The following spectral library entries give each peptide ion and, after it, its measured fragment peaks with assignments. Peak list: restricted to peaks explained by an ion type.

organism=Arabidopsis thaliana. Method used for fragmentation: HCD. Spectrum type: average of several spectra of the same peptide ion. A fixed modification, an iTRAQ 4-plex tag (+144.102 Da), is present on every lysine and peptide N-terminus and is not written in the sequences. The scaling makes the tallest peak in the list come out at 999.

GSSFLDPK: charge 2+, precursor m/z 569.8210
'145.108': 116 intact tag
'202.132': 52 b1
'261.170': 38 a2
'289.164': 54 b2
'291.216': 436 y1
'348.202': 67 a3
'358.186': 170 b3-H2O
'370.259': 75 y2-H2O
'376.197': 122 b3
'388.269': 999 y2
'495.270': 155 a4
'505.254': 159 b4-H2O
'523.265': 103 b4
'608.354': 25 a5
'636.350': 39 b5
'733.367': 13 b6-H2O
'751.376': 111 b6
ID confidence: confident, 99%